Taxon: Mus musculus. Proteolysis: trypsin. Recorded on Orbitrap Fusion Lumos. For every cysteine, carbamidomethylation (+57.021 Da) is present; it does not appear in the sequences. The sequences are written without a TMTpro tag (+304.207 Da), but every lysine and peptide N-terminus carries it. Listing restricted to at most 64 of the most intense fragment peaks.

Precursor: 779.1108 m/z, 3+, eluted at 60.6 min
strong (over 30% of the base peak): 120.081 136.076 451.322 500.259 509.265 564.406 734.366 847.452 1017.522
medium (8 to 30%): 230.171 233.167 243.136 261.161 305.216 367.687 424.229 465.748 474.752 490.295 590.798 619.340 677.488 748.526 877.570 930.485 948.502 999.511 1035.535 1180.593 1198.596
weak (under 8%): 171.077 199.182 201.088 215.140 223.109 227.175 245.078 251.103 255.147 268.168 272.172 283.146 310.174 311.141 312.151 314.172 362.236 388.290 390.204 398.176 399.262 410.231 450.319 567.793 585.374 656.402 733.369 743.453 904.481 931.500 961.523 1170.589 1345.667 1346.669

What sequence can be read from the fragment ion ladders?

The precursor sits at m/z 779.1108 with charge 3+, so the neutral mass is 2334.311 Da.

y ladder as read from the C-terminus, with water plus a proton (19.018) as the base:
y1 451.322: +432.304 = K(+304.21)
y2 564.406: +113.084 = L/I
y3 677.488: +113.082 = L/I
y4 748.526: +71.038 = A
y5 877.570: +129.044 = E
MH+ exceeds the last y ion by 1457.75, corresponding to residues not identified by this step

Series: b; read from: N-terminus; start: a proton (1.007):
b1 362.236: +361.229 = G with the terminal +304.21
b2 490.295: +128.059 = Q
b3 619.340: +129.045 = E
b4 734.366: +115.026 = D
b5 847.452: +113.086 = L/I
b6 948.502: +101.050 = T
b7 1035.535: +87.033 = S
b8 1198.596: +163.061 = Y
b9 1345.667: +147.071 = F

From b 1345.667, y 877.570 and the neutral mass: 113.09 = L/I

The match is the peptide GQEDLTSYFLEALLK. Its calculated mass is 2334.297 Da. The masses do not tell L from I, so that choice is not read from the ladders.

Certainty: 0.99
Interpreted peaks: 734.366: b4 | 136.076: immonium Y | 451.322: y1 | 564.406: y2 | 1017.522: b7-H2O | 120.081: immonium F | 847.452: b5 | 1035.535: b7 | 677.488: y3 | 948.502: b6 | 1198.596: b8 | 748.526: y4 | 490.295: b2 | 619.340: b3 | 261.161: FL internal | 1180.593: b8-H2O | 243.136: LE internal | 930.485: b6-H2O | 877.570: y5 | 233.167: FL-CO internal | 305.216: intact tag | 1346.669: b9 13C | 223.109: SY-CO internal | 1345.667: b9 | 314.172: LEA internal | 283.146: YF-CO internal | 251.103: SY internal | 362.236: b1 | 245.078: ED internal | 390.204: FLE internal | 311.141: YF internal | 398.176: SYF internal | 215.140: LT internal | 201.088: EA internal | 227.175: LL internal | 199.182: LL-CO internal